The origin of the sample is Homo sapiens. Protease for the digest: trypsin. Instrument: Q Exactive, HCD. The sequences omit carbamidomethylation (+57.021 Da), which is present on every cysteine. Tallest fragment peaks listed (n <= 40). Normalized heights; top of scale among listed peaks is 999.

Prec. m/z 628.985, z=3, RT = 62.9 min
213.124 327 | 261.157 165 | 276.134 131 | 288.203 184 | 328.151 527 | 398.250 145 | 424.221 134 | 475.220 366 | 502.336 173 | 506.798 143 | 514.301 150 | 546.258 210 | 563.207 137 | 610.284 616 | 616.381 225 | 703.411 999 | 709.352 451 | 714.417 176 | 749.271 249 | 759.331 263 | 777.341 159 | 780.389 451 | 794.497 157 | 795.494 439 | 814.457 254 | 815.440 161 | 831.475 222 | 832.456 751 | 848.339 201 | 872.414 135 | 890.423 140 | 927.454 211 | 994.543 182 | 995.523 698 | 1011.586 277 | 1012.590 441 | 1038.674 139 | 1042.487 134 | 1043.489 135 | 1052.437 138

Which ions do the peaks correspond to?
  288.203 y2+
  502.336 y4+
  616.381 y5+
  703.411 y6+
  832.456 y7+
  995.523 y8+
  276.134 b2+
  563.207 b5+
  777.341 b7+
  890.423 b8+
  759.331 b7-H2O+
  872.414 b8-H2O+

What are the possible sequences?
#1 FQDGDLTLYQ(deam)SNTILR - high, 98%

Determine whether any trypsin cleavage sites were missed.
No missed cleavages.